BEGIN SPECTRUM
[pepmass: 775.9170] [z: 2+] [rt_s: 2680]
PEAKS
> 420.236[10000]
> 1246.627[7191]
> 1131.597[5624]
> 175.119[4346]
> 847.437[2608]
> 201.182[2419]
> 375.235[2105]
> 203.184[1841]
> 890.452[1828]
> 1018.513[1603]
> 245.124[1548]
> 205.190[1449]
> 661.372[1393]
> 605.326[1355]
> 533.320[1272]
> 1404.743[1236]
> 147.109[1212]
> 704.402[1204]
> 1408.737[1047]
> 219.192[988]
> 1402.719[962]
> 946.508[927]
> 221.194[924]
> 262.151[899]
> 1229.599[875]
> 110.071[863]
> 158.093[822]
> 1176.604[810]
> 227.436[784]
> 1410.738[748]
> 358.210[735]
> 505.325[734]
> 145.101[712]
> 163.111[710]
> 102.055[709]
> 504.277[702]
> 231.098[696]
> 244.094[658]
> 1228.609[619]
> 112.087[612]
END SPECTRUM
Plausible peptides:
* [+304.2054]-DLQDAVTELSR (confident)
Modified residues: an iTRAQ 8-plex tag on the N-terminus; Precursor mass error: -3.9 ppm; Intensity explained: 64%; Bonds covered: 9 of 10; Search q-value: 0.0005; Measured neutral mass: 1549.819 Da
Fragment ions:
- y1, 175.119
- y2, 262.151
- y3, 375.235
- y4, 504.277
- y5, 605.326
- y6, 704.402
- y8, 890.452
- y9, 1018.513
- y10, 1131.597
- b1, 420.236
- b2, 533.320
- b3, 661.372
- b5, 847.437
- b6, 946.508
- b8, 1176.604
- y1-NH3, 158.093
- y2-NH3, 245.124
- y3-NH3, 358.210
- a2, 505.325
- internal-TE, 231.098
- internal-QD, 244.094
- Imm-E, 102.055
- Imm-R-NH3, 112.087

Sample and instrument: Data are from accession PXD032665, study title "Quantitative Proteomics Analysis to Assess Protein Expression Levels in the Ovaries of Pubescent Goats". Taxon: Capra hircus. Recorded for this sample: strain: Anhui white goat; material: ovary; itraq mix: prepubertal and pubertal ovaries. The digestion used trypsin. Data were collected on Q Exactive HF.